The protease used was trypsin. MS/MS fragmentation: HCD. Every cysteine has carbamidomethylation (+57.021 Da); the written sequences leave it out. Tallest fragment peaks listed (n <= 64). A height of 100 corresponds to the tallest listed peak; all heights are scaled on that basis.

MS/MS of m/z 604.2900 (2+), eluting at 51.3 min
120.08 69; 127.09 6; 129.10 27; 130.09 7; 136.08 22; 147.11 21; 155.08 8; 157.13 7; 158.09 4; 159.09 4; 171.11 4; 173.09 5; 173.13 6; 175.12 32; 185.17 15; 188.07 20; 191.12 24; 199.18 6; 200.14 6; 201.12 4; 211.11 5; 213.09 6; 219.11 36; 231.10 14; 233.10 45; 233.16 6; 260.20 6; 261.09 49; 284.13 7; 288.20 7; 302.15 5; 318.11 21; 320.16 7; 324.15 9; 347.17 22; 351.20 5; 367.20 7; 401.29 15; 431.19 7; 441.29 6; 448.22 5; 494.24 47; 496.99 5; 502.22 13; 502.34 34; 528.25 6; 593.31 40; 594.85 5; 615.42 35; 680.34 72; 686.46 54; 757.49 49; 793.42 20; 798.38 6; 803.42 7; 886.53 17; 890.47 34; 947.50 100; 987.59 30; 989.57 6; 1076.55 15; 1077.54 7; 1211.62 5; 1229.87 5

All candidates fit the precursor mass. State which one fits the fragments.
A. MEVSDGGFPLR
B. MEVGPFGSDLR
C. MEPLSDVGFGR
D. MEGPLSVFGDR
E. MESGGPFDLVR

Answer: D
Tally of matched b and y ions: 5 for A, 5 for B, 4 for C, 11 for D and 4 for E.

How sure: 99%
Fragment ions: Imm-F at 120.08; internal GP-CO at 127.09; internal GP at 155.08; y1-NH3 at 158.09; internal LS-CO at 173.13; y1 at 175.12; internal LS at 201.12; a2 at 233.10; b2 at 261.09; internal EGP at 284.13; b3 at 318.11; y3 at 347.17; y4 at 494.24; b5 at 528.25; y5 at 593.31; y6 at 680.34; y7 at 793.42; y8 at 890.47; y9 at 947.50